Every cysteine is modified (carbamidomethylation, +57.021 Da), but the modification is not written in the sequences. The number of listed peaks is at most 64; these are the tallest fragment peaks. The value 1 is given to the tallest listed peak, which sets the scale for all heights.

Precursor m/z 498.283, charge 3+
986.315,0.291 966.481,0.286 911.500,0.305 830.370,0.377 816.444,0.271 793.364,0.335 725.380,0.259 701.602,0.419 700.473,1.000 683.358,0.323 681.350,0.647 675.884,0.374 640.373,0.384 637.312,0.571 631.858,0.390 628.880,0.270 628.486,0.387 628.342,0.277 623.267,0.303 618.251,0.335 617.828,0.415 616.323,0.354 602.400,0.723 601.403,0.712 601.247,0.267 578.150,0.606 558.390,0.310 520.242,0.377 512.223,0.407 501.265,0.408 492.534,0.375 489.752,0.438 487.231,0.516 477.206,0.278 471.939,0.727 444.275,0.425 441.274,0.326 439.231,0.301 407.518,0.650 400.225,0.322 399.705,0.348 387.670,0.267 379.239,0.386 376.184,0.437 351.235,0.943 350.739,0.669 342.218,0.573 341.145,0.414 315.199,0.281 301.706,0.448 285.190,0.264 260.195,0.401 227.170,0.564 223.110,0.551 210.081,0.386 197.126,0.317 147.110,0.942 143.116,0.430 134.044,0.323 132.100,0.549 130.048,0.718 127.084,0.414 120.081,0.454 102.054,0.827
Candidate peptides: no peptide assigned

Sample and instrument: Sample from Homo sapiens. Sample conditions: strain: HepaRG; material: differentiated HepaRG cells; genotype: vector control. Digestion enzyme: trypsin. Measured on 6550 iFunnel Q-TOF LC/MS.